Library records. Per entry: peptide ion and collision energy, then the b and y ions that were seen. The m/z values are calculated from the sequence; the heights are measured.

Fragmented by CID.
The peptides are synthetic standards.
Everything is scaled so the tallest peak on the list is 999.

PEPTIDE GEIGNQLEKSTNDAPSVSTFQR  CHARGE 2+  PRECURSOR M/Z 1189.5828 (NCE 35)
450.246 10 y3
551.294 30 y4
599.278 20 b6
638.326 120 y5
712.362 10 b7
737.394 20 y6
824.426 70 y7
841.405 40 b8
890.447 10 y16(2+)
921.479 430 y8
954.477 20 y17(2+)
969.500 50 b9
992.516 999 y9
1011.498 20 y18(2+)
1040.009 110 y19(2+)
1056.532 40 b10
1096.551 250 y20(2+)
1107.543 90 y10
1157.580 50 b11
1221.586 80 y11
1271.623 40 b12
1322.634 160 y12
1386.650 549 b13
1409.666 380 y13
1457.687 130 b14
1537.760 210 y14
1554.740 10 b15
1641.771 10 b16
1666.803 110 y15
1740.840 60 b17
1779.887 50 y16
1827.872 10 b18
1907.946 10 y17
1928.920 10 b19

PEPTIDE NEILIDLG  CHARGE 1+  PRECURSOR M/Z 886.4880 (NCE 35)
357.177 110 b3
470.261 170 b4
530.318 40 y5
583.345 220 b5
643.403 30 y6
698.372 420 b6
811.456 999 b7

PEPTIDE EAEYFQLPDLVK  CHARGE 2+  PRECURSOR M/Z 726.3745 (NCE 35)
246.181 20 y2
330.130 60 b3
359.265 20 y3
474.292 30 y4
480.282 20 y8(2+)
493.193 50 b4
561.813 50 y9(2+)
571.345 999 y5
626.335 70 y10(2+)
640.261 120 b5
684.429 609 y6
768.320 110 b6
812.488 500 y7
881.404 290 b7
959.556 480 y8
1122.619 180 y9
1206.568 30 b10
1251.662 40 y10
1305.636 90 b11

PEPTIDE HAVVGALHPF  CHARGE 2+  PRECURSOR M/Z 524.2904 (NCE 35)
209.103 333 b2
263.139 759 y2
308.172 166 b3
393.224 333 b8(2+)
400.198 74 y3
407.240 166 b4
420.242 19 y8(2+)
441.751 55 b9(2+)
464.262 55 b5
513.282 37 y4
535.299 55 b6
584.319 111 y5
641.341 296 y6
648.383 333 b7
740.409 407 y7
785.442 999 b8
839.477 555 y8
910.515 166 y9

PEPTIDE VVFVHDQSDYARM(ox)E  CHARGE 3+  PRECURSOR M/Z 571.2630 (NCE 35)
199.144 50 b2
343.152 20 y5(2+)
451.197 20 y3
456.732 20 b8(2+)
514.246 20 b9(2+)
522.234 60 y4
582.340 10 b5
595.777 10 b10(2+)
631.296 10 b11(2+)
634.254 20 y10(2+)
683.788 50 y11(2+)
685.297 50 y5
757.322 999 y12(2+)
782.864 10 b13(2+)
800.324 10 y6
806.857 60 y13(2+)